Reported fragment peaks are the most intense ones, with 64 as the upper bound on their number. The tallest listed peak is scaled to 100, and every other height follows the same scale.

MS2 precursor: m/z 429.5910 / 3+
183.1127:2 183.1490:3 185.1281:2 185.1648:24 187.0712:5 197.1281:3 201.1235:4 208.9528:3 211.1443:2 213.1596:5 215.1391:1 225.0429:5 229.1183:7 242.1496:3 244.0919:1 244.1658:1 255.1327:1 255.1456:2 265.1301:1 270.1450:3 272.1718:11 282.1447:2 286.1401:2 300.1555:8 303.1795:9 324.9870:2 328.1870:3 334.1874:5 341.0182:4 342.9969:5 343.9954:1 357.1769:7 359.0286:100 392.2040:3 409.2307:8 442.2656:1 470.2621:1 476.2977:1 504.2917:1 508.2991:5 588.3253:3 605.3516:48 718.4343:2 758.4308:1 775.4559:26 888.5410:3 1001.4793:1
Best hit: VLDALGLPVHPR, 99%
PTMs: none; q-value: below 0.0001; Protein's organism: Chlorobaculum tepidum; Measured neutral mass: 1285.751 Da
Peak annotations:
y2	272.1718
y3	409.2307
y4	508.2991
y5	605.3516
y5^2	303.1795
y6	718.4343
y7	775.4559
y8	888.5410
b2	213.1596
b3	328.1870
y2-17	255.1456
y3-17	392.2040
y5-17	588.3253
y7-17	758.4308
a2	185.1648
int. LP-28	183.1490
int. AL	185.1281
int. DA	187.0712
int. PV	197.1281
int. LD-28	201.1235
int. LP	211.1443
int. LD	229.1183
int. ALG	242.1496
int. LDA	300.1555
int. PVH	334.1874
int. DALG	357.1769

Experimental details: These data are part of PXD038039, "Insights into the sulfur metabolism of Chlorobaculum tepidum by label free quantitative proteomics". Organism(s): Chlorobaculum tepidum TLS. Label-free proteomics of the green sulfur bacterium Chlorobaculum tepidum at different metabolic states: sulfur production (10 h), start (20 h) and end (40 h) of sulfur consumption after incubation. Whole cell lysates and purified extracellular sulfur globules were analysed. Conditions of this sample: material: whole cell lysate; time: 20 hours post incubation. Proteolysis was carried out with trypsin. Acquired with HCD fragmentation.